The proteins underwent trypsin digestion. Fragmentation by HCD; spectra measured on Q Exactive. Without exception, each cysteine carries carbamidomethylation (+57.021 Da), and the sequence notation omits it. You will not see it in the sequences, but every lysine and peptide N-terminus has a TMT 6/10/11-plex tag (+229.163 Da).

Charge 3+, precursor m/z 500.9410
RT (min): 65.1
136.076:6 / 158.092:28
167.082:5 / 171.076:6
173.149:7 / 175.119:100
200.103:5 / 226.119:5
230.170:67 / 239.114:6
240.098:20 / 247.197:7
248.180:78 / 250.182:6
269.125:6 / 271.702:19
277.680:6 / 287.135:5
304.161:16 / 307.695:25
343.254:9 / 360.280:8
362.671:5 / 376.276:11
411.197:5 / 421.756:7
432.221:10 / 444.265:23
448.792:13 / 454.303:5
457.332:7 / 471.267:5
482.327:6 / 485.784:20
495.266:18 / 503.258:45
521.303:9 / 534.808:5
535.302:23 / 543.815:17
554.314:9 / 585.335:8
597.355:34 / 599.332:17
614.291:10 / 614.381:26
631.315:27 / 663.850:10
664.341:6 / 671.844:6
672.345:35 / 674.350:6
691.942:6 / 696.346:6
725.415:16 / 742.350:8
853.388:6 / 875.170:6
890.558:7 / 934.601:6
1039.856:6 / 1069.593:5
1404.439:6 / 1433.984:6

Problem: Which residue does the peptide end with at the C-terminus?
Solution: Arginine (R)

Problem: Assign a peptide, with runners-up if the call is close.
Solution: LRDQQQAQER, near certain

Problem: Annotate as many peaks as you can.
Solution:
158.092: y_1-17
175.119: y_1
200.103: int(QA)
230.170: tag ion
250.182: b_2(2+)
287.135: y_2-17
304.161: y_2
307.695: b_3(2+)
343.254: b_1
432.221: y_3
482.327: b_2-17
495.266: p-17(3+)
503.258: y_4
535.302: b_7(2+)
597.355: b_3-17
599.332: b_8(2+)
614.291: y_5-17
614.381: b_3
631.315: y_5
663.850: b_9(2+)
725.415: b_4-17
742.350: y_6-17
1069.593: b_7